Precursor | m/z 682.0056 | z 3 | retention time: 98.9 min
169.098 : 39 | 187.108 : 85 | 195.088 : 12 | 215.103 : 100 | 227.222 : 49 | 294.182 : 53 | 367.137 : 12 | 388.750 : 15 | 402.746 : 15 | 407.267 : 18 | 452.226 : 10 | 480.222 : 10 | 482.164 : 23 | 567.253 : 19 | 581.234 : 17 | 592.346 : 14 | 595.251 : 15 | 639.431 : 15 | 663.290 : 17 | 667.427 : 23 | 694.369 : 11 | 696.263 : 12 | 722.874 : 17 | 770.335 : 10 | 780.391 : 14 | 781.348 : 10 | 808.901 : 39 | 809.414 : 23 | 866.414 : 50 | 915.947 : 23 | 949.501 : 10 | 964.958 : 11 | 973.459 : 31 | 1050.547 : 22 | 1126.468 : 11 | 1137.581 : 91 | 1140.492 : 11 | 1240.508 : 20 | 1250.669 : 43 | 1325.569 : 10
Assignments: 187.11 [a2], 195.09 [int(GH)], 215.10 [b2], 294.18 [y2], 407.27 [y3], 592.35 [y5], 694.37 [y12^2+], 722.87 [y13^2+], 949.50 [y8], 1050.55 [y9], 1137.58 [y10], 1250.67 [y11]
Top candidate: VDVDGNGHISTDELNALFK (prob. 99%)
PTMs: none
Precursor mass error: +2.0 ppm
Backbone bonds with an ion: 10 of 18
Observed mass: 2042.995 Da

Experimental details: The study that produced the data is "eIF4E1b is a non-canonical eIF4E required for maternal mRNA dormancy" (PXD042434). Derived from Danio rerio. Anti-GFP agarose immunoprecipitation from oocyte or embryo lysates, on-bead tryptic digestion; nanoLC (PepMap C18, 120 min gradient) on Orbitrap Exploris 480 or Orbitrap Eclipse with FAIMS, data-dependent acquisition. The digestion used trypsin. Fragmentation used: HCD.